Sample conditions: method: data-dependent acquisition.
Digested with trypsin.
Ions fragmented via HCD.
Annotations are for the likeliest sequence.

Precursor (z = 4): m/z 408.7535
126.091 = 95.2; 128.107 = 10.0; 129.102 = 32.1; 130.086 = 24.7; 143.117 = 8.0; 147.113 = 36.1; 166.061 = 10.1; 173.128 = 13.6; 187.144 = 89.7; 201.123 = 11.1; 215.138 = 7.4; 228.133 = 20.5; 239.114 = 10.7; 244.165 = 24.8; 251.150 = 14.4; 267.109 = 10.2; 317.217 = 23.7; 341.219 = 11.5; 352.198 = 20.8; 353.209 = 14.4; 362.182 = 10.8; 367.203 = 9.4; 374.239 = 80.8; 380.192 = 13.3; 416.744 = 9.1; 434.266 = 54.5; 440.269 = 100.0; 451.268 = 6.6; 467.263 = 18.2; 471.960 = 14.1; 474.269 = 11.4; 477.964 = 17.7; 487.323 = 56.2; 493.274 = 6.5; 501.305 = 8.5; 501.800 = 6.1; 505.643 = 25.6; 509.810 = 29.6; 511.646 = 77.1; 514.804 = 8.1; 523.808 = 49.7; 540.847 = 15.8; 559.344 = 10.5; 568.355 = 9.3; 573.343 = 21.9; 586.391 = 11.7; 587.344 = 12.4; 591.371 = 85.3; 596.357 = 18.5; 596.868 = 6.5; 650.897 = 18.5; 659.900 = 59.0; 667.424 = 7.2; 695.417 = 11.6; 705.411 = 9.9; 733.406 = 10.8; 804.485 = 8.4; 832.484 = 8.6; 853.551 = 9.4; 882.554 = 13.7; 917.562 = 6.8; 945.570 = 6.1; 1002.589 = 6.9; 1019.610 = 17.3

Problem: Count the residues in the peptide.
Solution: Number of residues: 15.

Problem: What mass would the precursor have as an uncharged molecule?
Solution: Take the m/z, subtract 1.00728, multiply what remains by 4, and you get 1630.985 Da.

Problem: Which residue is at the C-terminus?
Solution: Lysine, written K.

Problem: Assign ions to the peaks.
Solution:
  147.113 y1
  317.217 y2
  374.239 y3
  487.323 y4
  244.165 y4^2
  586.391 y5
  853.551 y8
  540.847 y10^2
  591.371 y11^2
  659.900 y12^2
  440.269 y12^3
  477.964 y13^3
  511.646 y14^3
  201.123 b2
  451.268 b4
  467.263 b9^2
  523.808 b10^2
  573.343 b11^2
  129.102 y1-18
  130.086 y1-17
  650.897 y12-18^2
  514.804 b10-18^2
  173.128 a2
  187.144 internal-TI-28
  215.138 internal-TI
  228.133 internal-GK(ac)
  239.114 internal-HT
  251.150 internal-IH
  341.219 internal-IGK(ac)
  352.198 internal-TIH
  126.091 immonium K(ac)-17
  143.117 immonium K(ac)

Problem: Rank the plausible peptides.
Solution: VTIHTARPGIVIGK(ac)K
Conf.: high

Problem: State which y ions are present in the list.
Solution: y1, y2, y3, y4, y5, y8, y10, y11, y12, y13 and y14.

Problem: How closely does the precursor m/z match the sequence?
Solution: We calculate m/z 408.7543, so the error is -2.1 ppm.

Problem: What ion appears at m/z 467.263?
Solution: m/z: 467.263 | Ion: b9^2 | Description: the first 9 residues (VTIHTARPG), charge 2+

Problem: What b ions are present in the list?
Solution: b2, b4, b9, b10 and b11.